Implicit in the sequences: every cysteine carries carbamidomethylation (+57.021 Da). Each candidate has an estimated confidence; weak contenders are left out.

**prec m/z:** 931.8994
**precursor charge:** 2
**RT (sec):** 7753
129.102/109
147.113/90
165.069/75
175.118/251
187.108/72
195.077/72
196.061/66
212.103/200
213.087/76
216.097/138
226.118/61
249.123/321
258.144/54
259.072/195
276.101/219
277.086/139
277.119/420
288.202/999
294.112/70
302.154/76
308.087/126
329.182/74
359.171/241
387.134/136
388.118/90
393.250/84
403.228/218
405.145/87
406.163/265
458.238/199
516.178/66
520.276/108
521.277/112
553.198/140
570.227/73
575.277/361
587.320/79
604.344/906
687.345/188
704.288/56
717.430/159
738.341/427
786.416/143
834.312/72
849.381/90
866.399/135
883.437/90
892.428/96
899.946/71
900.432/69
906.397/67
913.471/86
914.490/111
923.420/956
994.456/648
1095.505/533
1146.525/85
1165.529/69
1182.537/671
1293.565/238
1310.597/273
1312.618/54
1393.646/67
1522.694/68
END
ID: FEEM(+15.99)QSTAGQYGDDLR
P(correct): 99%
Theoretical neutral mass: 1861.7789 Da | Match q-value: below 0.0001 | Source protein: Keratin 4 (krt4, F1QK60) | Taxon: Danio rerio | Observed mass: 1861.784 Da | Residues the ladder does not order: F1-E2, G12-D13
Annotated peaks:
288.20 y2
923.42 y8
1182.54 y11
994.46 y9
1095.51 y10
738.34 y6
277.12 b2
575.28 y5
249.12 a2
1310.60 y12
406.16 b3
175.12 y1
1293.57 y12-NH3
276.10 internal-M(+15.99)Q
403.23 y3
259.07 internal-EM(+15.99)-H2O
553.20 b4
277.09 internal-EM(+15.99)
216.10 internal-QS
387.13 internal-EM(+15.99)Q-H2O
866.40 y7
405.15 internal-EM(+15.99)Q
906.40 y8-NH3
704.29 b6-CH4SO

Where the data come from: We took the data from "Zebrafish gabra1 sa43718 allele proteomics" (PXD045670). In terms of species, the sample is from Danio rerio. The sample: material: whole brain homogenate. Cleaved with trypsin. MS instrument: Q Exactive.